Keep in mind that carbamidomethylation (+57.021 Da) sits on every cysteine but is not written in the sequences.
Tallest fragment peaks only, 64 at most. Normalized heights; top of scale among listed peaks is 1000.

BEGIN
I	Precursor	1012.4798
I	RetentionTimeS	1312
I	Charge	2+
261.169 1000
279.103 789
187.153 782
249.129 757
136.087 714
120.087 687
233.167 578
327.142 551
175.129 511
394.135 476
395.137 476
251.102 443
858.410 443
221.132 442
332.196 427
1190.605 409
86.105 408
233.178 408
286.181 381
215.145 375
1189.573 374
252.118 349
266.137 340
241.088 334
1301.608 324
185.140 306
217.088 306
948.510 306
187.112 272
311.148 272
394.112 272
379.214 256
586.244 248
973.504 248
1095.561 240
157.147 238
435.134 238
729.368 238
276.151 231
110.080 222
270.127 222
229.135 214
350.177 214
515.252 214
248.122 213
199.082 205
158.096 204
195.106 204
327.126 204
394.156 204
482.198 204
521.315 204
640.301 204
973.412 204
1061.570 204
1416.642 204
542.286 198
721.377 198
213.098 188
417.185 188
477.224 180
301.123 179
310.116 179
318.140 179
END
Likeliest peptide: FLAIYDTNLDEFYMIR
Confidence in the match: high, 90%
Modifications: none
Calculated monoisotopic mass: 2022.9761 Da
Bond coverage: 6 of 15
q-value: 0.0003
Source protein: Polyphosphate kinase (ppk, O25654)
Taxon: Helicobacter pylori
Peak labels:
| m/z | ion |
|---|---|
| 729.368 | y5 |
| 858.410 | y6 |
| 973.412 | y7 |
| 1301.608 | y10 |
| 1416.642 | y11 |
| 332.196 | b3 |
| 158.096 | y1-NH3 |
| 233.167 | a2 |

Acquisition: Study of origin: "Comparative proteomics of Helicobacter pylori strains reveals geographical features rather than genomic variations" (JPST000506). Sample details: organism: Helicobacter pylori. Proteins were digested with trypsin.